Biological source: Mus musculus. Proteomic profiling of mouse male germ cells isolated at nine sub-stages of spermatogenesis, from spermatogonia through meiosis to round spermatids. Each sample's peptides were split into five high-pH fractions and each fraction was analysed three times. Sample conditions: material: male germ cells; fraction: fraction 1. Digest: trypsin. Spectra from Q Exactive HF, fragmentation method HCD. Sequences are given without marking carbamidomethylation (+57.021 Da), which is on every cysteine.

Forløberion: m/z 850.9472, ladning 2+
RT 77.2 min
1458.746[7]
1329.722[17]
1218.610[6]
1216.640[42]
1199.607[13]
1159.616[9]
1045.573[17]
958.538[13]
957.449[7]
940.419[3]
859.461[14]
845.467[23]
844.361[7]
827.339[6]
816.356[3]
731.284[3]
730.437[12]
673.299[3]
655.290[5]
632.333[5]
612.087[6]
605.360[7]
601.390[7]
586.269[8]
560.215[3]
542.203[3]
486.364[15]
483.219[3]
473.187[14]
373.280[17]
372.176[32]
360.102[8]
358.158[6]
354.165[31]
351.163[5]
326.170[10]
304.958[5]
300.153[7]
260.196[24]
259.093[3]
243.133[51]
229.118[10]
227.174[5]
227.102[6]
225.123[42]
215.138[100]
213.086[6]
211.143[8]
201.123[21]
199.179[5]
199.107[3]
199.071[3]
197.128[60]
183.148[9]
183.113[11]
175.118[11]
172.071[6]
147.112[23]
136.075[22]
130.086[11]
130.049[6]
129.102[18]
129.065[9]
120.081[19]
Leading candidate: EIELGNSLDEDIILK
P(correct): 0.99
Also possible: none close
Modifications: none; Formula: C74H125N17O28; Theoretical neutral mass: 1699.8880 Da; Mass error: -4.8 ppm; Explained intensity: 68%; Backbone bonds with an ion: 13 of 14; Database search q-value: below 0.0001; From protein: Protein 4.1 (Epb41, P48193); Precursor neutral mass: 1699.880 Da; Stretches of unproven order: E1-I2
Ions assigned: 147.112 = y1, 260.196 = y2, 373.280 = y3, 486.364 = y4, 601.390 = y5, 730.437 = y6, 845.467 = y7, 958.538 = y8, 1045.573 = y9, 1159.616 = y10, 1216.640 = y11, 1329.722 = y12, 243.133 = b2, 372.176 = b3, 129.102 = y1-H2O, 130.086 = y1-NH3, 1199.607 = y11-NH3, 225.123 = b2-H2O, 354.165 = b3-H2O, 215.138 = a2, 172.071 = GN internal, 183.113 = SL-H2O internal, 199.179 = II-CO internal, 201.123 = SL internal, 227.174 = II internal, 229.118 = LD internal, 300.153 = ELG internal, 358.158 = LDE internal, 360.102 = DED internal, 473.187 = LDED internal